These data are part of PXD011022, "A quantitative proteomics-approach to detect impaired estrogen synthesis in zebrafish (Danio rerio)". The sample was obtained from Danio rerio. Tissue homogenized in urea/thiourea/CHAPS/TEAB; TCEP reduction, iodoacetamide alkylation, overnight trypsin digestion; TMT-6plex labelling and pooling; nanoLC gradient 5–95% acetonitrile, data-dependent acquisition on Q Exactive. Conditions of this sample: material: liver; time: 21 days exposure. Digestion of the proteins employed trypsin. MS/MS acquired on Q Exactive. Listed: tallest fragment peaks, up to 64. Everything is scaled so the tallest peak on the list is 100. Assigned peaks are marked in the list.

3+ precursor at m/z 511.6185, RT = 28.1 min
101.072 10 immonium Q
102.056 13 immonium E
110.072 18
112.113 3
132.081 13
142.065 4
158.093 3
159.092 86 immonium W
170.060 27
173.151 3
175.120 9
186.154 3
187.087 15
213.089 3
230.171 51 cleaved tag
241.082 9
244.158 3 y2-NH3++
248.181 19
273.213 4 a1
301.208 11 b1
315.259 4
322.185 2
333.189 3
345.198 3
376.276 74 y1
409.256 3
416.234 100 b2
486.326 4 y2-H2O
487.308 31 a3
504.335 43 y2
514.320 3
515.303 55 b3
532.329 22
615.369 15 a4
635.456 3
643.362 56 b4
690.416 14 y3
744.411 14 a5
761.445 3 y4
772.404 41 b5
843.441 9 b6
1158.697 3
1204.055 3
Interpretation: (tmt)-ADVQEAWQK(tmt) - 0.99
Elemental formula: C63[13C]8H111N15[15N]2O20; Precursor mass error: -4.1 ppm; Matched intensity: 78%; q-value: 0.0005; Protein's organism: Danio rerio; Termini: one end was not made by the enzyme; Order not shown by the fragments: none